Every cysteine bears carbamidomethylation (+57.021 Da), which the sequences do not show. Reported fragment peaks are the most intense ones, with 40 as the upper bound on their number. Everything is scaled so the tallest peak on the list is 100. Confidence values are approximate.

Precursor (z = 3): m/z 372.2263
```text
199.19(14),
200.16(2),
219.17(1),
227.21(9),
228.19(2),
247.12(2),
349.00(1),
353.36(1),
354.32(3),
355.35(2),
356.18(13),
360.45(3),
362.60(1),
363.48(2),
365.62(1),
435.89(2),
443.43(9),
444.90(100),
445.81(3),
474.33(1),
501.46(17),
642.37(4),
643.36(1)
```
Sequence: IIFVSSALHK (0.90)
PTMs: none
Chemical formula: C53H87N13O13
Theoretical neutral mass: 1113.6546 Da
Precursor mass error: +2.2 ppm
Bonds covered: 3 of 9
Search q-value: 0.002
Order not shown by the fragments: F3-V4, S5-K10
Marked peaks: 642.37 y6; 444.90 y8(2+); 501.46 y9(2+); 227.21 b2; 435.89 y8-H2O(2+); 356.18 b3-H2O; 199.19 a2 or y3(2+); 643.36 y6 13C

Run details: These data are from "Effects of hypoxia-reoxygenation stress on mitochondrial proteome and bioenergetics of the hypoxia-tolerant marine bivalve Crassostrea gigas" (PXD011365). Origin (species): Magallana gigas. Sample conditions: material: gill mitochondria; extract: phosphoprotein-enriched mitochondrial proteins. The protease here was trypsin. Fragments were measured at unit resolution, so match them within 0.5 m/z.